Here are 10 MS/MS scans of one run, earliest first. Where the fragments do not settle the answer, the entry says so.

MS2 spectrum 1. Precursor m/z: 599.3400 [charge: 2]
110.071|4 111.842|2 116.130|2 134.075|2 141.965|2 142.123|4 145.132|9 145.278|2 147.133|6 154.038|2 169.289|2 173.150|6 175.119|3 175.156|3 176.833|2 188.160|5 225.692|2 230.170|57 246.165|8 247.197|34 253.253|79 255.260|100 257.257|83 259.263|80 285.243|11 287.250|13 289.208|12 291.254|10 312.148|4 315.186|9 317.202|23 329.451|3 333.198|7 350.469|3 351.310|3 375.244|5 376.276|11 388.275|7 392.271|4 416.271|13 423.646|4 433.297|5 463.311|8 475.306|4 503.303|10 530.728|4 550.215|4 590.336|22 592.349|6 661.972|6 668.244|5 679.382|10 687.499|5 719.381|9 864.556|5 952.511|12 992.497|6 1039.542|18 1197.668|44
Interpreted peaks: -
Sequences that fit: no reliable match

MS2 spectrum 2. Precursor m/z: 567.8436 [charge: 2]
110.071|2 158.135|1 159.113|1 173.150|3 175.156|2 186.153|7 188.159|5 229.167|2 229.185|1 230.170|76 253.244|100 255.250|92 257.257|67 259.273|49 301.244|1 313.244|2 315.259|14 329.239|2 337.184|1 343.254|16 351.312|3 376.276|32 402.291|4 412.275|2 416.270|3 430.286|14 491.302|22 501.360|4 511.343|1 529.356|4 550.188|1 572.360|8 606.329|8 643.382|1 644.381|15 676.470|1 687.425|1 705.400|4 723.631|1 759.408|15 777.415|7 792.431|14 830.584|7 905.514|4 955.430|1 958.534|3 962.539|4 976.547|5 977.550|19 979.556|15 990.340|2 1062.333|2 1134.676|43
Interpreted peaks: -
Sequences that fit: none found

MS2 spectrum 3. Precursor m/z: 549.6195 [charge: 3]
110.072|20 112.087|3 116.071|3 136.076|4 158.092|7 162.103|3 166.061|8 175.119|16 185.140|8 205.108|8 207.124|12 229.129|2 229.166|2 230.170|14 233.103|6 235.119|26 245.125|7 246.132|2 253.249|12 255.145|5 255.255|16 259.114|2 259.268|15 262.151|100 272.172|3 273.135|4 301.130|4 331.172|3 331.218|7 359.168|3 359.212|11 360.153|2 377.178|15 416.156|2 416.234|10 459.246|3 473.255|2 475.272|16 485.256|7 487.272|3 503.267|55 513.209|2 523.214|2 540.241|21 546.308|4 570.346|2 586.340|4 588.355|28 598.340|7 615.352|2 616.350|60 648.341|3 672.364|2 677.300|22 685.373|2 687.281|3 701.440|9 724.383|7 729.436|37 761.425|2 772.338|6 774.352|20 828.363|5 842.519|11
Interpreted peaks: -
Sequences that fit: no peptide assigned

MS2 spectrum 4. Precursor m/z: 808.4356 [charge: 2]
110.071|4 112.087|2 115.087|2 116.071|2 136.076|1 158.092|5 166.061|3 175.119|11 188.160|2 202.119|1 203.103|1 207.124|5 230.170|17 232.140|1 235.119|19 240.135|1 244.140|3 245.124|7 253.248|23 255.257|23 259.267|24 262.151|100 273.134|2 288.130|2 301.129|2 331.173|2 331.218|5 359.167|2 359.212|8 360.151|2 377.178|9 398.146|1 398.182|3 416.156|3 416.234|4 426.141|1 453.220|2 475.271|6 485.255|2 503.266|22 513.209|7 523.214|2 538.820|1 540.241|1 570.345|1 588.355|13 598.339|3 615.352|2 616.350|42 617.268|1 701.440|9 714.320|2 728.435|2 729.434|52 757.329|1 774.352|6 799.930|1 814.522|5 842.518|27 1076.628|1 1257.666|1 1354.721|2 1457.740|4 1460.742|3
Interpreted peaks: -
Sequences that fit: none found

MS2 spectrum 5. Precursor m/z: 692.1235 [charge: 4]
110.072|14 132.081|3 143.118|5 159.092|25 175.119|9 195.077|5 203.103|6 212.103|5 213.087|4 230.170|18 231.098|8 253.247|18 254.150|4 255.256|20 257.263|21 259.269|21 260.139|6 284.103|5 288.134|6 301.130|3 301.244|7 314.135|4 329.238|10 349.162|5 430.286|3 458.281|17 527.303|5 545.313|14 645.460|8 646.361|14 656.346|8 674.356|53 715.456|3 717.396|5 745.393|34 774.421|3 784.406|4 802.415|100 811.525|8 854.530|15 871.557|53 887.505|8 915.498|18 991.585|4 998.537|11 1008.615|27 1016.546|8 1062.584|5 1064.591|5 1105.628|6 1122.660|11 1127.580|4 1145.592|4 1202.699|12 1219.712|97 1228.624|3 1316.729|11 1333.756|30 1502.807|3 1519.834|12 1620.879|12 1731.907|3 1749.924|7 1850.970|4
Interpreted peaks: 175.12 is y1 | 545.31 is y4 | 802.42 is y6 | 915.50 is y7 | 458.28 is b2 | 784.41 is b4 | 1850.97 is b14 | 527.30 is y4-H2O | 656.35 is y5-NH3 | 1145.59 is y19-H2O 2+ | 430.29 is a2 | 230.17 is tag ion
Sequences that fit: {"(tmt)-DIYYIPDLSNNLLSIEQLQER": "tentative, 40%"}

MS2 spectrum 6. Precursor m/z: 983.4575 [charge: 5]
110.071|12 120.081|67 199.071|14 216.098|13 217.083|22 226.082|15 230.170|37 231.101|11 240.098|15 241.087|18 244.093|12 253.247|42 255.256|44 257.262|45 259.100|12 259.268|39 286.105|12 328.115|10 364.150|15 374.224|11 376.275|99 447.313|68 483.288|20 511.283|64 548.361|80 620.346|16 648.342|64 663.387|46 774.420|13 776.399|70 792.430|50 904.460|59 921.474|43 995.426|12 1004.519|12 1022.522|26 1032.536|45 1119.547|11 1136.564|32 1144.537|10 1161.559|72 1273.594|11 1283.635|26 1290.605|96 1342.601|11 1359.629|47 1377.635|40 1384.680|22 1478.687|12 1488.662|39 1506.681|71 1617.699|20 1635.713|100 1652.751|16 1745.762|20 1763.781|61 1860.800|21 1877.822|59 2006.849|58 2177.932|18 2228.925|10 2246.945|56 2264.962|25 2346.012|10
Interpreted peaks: -
Sequences that fit: no reliable match
Several fragments fit a peptide of similar m/z: (tmt)-SGHHQQQEESEEQNEGNSVLSGFSSEFLAQTFNTEEDTAK(tmt)/5 at m/z 983.66, with 374.22 is b2 | 376.28 is y1 | 447.31 is y2 | 511.28 is b3 | 548.36 is y3 | 648.34 is b4 | 663.39 is y4 | 776.40 is b5 | 792.43 is y5 | 904.46 is b6 | 921.47 is y6 | 1022.52 is y7 | 1136.56 is y8 | 1161.56 is b8 | 1283.64 is y9 | 1290.61 is b9 | 1377.64 is b10 | 1384.68 is y10 | 1506.68 is b11 | 1635.71 is b12 | 1763.78 is b13 | 1877.82 is b14 | 2177.93 is b17 | 2264.96 is b18

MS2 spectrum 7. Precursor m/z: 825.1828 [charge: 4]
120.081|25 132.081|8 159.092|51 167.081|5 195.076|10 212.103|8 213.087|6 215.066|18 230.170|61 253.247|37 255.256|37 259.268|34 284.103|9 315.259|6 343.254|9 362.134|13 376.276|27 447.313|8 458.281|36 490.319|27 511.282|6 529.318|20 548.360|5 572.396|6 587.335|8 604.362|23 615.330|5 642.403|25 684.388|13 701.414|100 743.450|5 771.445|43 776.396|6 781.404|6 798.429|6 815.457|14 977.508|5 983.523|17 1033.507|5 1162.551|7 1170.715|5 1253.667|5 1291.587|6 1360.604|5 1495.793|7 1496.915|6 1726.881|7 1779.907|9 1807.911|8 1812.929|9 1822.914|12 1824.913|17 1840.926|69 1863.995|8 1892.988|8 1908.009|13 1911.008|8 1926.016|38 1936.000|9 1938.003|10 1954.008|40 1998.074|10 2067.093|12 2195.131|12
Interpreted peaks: -
Sequences that fit: unknown

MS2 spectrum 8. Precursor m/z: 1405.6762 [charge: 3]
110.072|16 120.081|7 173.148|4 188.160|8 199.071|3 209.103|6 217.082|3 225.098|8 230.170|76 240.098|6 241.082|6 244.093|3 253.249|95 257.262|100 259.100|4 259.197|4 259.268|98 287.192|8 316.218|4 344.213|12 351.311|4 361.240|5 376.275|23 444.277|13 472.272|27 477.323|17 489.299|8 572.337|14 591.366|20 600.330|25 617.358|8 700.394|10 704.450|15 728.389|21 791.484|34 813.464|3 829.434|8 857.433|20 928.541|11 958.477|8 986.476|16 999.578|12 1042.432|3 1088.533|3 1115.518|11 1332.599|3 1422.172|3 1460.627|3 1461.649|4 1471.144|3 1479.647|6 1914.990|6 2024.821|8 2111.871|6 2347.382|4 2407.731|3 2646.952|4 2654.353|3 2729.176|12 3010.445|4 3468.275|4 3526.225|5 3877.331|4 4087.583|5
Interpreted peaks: -
Sequences that fit: not identified

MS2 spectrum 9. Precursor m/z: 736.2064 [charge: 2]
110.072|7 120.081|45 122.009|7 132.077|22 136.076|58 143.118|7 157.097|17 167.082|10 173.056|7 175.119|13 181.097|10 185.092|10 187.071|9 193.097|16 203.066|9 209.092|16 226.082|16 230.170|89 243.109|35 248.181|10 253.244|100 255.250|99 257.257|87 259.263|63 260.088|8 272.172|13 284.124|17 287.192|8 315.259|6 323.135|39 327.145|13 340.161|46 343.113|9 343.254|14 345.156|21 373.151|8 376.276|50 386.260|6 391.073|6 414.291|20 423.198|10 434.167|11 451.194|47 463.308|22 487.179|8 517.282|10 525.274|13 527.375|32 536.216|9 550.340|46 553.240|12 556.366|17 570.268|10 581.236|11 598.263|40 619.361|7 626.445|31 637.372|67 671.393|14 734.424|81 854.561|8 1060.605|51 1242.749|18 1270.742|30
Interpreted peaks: -
Sequences that fit: unknown

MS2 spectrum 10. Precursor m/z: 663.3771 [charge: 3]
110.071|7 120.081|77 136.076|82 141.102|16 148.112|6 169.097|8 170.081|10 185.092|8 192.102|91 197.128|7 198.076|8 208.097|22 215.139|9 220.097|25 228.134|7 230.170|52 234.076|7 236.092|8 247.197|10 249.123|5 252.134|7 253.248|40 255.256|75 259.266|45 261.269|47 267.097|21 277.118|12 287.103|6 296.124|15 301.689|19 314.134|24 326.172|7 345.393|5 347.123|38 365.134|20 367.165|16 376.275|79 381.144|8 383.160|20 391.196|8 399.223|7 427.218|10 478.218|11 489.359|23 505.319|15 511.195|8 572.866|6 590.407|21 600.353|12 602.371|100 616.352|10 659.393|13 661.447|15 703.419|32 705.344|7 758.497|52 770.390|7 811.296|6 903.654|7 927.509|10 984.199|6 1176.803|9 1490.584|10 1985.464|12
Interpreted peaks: -
Sequences that fit: unknown

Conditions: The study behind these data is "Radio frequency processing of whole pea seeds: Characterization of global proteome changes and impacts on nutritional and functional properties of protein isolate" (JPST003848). Organism(s): Lathyrus oleraceus subsp. oleraceus. Sample conditions: material: seed protein isolate. enzyme=trypsin. MS instrument: Q Exactive.